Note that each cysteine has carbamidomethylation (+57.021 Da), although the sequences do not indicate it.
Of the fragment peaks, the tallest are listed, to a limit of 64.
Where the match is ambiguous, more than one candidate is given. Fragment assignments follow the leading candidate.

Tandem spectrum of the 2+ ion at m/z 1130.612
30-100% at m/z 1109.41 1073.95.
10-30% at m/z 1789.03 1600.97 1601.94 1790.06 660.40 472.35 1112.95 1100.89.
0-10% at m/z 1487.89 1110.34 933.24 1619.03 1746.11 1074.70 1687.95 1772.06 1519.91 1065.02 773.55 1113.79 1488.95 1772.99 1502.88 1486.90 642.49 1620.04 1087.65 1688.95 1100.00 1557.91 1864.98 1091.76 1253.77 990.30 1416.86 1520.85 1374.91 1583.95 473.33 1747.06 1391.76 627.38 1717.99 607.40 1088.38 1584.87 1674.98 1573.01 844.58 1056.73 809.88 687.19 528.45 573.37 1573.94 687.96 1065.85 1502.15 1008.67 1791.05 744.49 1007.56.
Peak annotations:
y4: 472.35
y5: 573.37
y6: 660.40
y7: 773.55
y8: 844.58
y9: 1007.56
y12: 1391.76
y13: 1519.91
y14: 1619.03
y15: 1717.99
y16++: 933.24
y19++: 1073.95
b6: 642.49
b11: 1253.77
b12: 1416.86
b13: 1487.89
b14: 1600.97
b15: 1687.95
b16: 1789.03
y13-NH3: 1502.88
b14-NH3: 1583.95
b16-NH3: 1772.06
a14: 1573.01
y4 M+1: 473.33
b13 M+1: 1488.95
y13 M+1: 1520.85
b14-NH3 M+1: 1584.87
y14 M+1: 1620.04
b15 M+1: 1688.95
b16-NH3 M+1: 1772.99
b16 M+1: 1790.06
ID: [Carbamyl]-APAIFVVQNNRYAISTPVEK (confidence 0.85); something else (confidence 0.15)
Calculated monoisotopic mass: 2259.2012 Da
Explained intensity: 52%
Cleavages seen: 12 of 19
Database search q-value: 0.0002
From protein: Pyruvate dehydrogenase E1 component subunit alpha (pdhA, P21881)
Protein positions: 196-215
Precursor neutral mass: 2259.209 Da
Residues whose order the peaks leave open: P2-I4, N9-R11, P17-K20

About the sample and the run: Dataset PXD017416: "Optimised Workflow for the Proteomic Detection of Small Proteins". Species: Bacillus subtilis subsp. subtilis str. 168. Proteins were subjected to digestion with trypsin. Fragmented by CID. Fragments were measured at unit resolution, so match them within 0.5 m/z.